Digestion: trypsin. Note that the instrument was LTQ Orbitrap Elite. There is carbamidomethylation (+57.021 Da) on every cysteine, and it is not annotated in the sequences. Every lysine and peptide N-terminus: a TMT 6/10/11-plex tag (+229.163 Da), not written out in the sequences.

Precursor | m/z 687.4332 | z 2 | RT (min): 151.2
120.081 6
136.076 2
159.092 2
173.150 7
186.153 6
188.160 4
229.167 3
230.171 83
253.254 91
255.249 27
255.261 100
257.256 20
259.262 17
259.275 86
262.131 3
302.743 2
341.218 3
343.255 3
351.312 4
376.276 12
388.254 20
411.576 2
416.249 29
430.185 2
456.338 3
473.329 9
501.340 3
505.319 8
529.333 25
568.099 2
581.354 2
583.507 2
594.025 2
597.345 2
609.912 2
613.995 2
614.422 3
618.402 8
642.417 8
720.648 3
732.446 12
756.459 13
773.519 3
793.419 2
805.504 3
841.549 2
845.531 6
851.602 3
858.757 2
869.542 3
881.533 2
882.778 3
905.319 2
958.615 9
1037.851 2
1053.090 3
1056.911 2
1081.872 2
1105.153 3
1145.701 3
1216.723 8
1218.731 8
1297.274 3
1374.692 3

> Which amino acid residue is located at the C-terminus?
Lysine, K.

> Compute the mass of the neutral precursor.
1372.852 Da, the result of (m/z minus 1.00728) times 2.

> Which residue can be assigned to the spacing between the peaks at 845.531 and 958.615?
Here the gap is 113.084, a match for leucine or isoleucine (L/I) with its residue mass of 113.084.

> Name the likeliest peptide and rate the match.
1. WLINLEK (firm, 99%)

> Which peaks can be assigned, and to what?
{"159.092": "W immonium", "230.171": "tag ion", "341.218": "LIN internal", "376.276": "y_1", "388.254": "a_1", "416.249": "b_1", "501.340": "a_2", "505.319": "y_2", "529.333": "b_2", "614.422": "a_3", "618.402": "y_3", "642.417": "b_3", "732.446": "y_4", "756.459": "b_4", "841.549": "a_5", "845.531": "y_5", "869.542": "b_5", "958.615": "y_6"}

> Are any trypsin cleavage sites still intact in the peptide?
Count: 0.